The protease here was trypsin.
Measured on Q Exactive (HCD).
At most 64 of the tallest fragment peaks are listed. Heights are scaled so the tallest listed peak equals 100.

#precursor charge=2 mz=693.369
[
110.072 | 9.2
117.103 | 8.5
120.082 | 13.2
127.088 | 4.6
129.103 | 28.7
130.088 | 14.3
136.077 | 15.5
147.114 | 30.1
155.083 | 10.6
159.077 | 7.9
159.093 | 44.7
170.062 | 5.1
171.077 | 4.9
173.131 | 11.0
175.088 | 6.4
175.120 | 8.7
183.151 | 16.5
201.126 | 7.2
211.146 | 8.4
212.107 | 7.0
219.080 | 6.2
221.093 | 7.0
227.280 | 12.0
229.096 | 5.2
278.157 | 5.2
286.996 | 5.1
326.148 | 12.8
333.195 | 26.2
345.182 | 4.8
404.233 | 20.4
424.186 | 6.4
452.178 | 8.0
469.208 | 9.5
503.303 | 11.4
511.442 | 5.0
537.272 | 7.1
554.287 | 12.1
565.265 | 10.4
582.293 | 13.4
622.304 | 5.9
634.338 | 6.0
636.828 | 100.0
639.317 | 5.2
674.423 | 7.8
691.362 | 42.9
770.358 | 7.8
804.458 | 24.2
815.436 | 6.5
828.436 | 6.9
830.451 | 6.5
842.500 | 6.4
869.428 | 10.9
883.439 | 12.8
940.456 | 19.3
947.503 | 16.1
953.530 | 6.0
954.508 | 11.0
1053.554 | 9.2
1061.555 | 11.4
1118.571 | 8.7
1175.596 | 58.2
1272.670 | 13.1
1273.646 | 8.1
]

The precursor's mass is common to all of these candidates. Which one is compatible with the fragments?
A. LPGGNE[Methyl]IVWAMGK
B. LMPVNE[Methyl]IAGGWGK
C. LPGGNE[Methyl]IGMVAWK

Answer: C

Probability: 0.90
Interpreted peaks: 147.11 (y1), 333.20 (y2), 404.23 (y3), 503.30 (y4), 634.34 (y5), 691.36 (y6), 804.46 (y7), 947.50 (y8), 1061.56 (y9), 1118.57 (y10), 1175.60 (y11), 1272.67 (y12), 636.83 (y12^2), 211.15 (b2), 582.29 (b6), 883.44 (b9), 1053.55 (b11), 129.10 (y1-18), 130.09 (y1-17), 565.27 (b6-17), 183.15 (a2), 127.09 (PG-28 internal), 155.08 (PG internal), 212.11 (PGG internal), 229.10 (GGN internal), 326.15 (PGGN internal), 469.21 (PGGNE[Methyl] internal), 159.09 (immonium W)